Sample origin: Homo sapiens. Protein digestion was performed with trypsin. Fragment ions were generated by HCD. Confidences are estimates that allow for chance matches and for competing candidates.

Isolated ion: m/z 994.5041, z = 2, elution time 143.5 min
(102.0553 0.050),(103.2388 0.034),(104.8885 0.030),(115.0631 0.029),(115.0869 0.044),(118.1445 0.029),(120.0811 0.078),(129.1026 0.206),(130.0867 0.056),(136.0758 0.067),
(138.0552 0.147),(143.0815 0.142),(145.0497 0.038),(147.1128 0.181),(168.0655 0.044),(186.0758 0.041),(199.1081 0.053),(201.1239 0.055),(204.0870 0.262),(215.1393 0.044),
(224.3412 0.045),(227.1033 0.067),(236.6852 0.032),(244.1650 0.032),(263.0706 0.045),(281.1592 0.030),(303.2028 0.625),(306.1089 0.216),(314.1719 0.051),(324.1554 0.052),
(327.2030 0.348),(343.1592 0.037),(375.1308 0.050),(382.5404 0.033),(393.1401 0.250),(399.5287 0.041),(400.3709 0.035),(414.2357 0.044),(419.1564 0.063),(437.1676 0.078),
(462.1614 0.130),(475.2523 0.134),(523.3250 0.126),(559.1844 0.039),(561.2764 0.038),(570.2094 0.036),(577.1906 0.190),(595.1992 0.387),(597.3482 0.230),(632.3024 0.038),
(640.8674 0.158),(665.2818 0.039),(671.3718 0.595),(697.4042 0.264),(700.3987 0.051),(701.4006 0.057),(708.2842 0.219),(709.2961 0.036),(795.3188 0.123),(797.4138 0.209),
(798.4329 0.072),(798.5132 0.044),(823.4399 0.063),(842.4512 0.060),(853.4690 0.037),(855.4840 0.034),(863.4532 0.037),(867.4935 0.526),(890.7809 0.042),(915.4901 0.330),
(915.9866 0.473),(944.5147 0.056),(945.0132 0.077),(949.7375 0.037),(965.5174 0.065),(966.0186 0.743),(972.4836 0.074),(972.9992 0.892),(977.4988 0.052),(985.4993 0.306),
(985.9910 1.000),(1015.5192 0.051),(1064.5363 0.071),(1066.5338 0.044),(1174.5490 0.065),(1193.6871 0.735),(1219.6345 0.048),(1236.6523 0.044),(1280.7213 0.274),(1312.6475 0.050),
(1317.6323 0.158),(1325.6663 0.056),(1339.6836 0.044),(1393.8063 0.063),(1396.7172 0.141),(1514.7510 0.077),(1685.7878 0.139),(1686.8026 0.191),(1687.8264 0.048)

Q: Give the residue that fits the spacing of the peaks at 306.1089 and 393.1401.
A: gap=87.0312; residue=serine (S); residue mass=87.0320

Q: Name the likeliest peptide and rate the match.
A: (carb)-DFSSDLSPTKPVPVGDGVK
Chance of being right: 99%
Alternative assignments: none

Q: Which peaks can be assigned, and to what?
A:
imm. F	120.0811
y1-H2O+	129.1026
y1-NH3+	130.0867
y1+	147.1128
PT internal	199.1081
LS internal	201.1239
y3+	303.2028
b2+	306.1089
PTK internal	327.2030
b3-H2O+	375.1308
b3+	393.1401
SPTK internal	414.2357
FSSD internal	437.1676
b4-H2O+	462.1614
y5+	475.2523
PTKPV internal	523.3250
b5-H2O+	577.1906
b5+	595.1992
y12++	597.3482
y13++	640.8674
y7+	671.3718
y14++	697.4042
b6+	708.2842
b7+	795.3188
y16++	798.4329
y9+	867.4935
y18++	915.4901
y18++ isotope	915.9866
precursor-H2O++	985.4993
precursor-NH3++	985.9910
y12+	1193.6871
y13+	1280.7213
b12+	1317.6323
y14+	1393.8063
b16+	1685.7878
b16+ isotope	1686.8026

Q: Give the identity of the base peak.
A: m/z 985.9910 is due to precursor-NH3++, that is, the whole peptide after loss of ammonia.

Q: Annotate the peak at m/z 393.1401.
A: What appears at m/z 393.1401 is b3+, namely the first 3 residues (DFS), charge 1+.

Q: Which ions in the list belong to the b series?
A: b2, b3, b5, b6, b7, b12 and b16.

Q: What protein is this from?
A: T-box transcription factor TBX15 (TBX15, Q96SF7), residues 250 to 268.